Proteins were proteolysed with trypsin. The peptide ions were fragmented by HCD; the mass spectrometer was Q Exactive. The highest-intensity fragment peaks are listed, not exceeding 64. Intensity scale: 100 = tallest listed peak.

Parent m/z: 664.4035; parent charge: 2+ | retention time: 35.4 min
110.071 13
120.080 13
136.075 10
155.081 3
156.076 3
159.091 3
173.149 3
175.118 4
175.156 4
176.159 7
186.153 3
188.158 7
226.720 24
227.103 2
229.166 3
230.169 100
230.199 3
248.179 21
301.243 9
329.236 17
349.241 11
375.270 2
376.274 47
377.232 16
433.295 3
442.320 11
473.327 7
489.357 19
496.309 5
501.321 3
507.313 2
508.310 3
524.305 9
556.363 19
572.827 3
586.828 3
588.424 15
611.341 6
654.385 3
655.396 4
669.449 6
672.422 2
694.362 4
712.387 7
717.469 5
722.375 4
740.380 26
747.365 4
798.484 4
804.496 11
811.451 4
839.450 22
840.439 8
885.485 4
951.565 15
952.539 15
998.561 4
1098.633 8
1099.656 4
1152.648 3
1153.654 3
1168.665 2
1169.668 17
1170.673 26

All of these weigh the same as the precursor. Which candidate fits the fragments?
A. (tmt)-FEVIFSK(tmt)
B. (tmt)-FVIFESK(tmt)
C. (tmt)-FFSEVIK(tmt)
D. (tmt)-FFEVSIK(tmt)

C = (tmt)-FFSEVIK(tmt). For the b and y ions, the match counts are 4 for A, 4 for B, 12 for C and 8 for D.

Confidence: 0.99
Peak annotations:
* 120.080 = F immonium
* 230.169 = whole tag
* 349.241 = a1
* 376.274 = y1
* 377.232 = b1
* 489.357 = y2
* 496.309 = a2
* 524.305 = b2
* 588.424 = y3
* 611.341 = b3
* 655.396 = precursor-H2O^2
* 712.387 = a4
* 717.469 = y4
* 722.375 = b4-H2O
* 740.380 = b4
* 804.496 = y5
* 811.451 = a5
* 839.450 = b5
* 840.439 = b5 13C
* 951.565 = y6
* 952.539 = b6